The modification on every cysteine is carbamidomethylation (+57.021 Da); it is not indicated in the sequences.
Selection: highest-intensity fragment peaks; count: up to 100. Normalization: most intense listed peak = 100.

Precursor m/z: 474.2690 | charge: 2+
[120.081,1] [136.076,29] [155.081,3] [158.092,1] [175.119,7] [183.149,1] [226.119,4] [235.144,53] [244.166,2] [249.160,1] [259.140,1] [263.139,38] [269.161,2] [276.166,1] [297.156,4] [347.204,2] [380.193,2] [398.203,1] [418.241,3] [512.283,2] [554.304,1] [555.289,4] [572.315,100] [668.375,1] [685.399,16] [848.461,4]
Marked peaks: 136.076 = immonium Y, 155.081 = int PG, 158.092 = y_1-NH3, 175.119 = y_1, 226.119 = int PGA, 235.144 = a_2, 259.140 = y_2-NH3, 263.139 = b_2, 276.166 = y_2, 297.156 = int PGAA, 347.204 = y_3, 398.203 = int PGAAT, 418.241 = y_4, 512.283 = b_5-H2O, 554.304 = y_6-H2O, 555.289 = y_6-NH3, 572.315 = y_6, 668.375 = y_7-NH3, 685.399 = y_7, 848.461 = y_8
Assignment: VYLPGAATR
P(correct): 99%
Share of listed intensity explained: 97% | Bonds covered: 7 of 8 | Residues whose order the peaks leave open: P4-G5

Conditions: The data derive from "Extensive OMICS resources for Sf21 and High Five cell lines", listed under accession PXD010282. Species in the dataset: Spodoptera frugiperda and Trichoplusia ni. The sample: strain: Sf21; material: cells; extract: tryptic peptides, high pH reversed-phase prefractionated; method: MaxQuant Andromeda peak list, HCD FTMS. Peptides were generated by digestion with trypsin. Processing: isotope clusters collapsed and converted to charge 1; other peaks left as measured.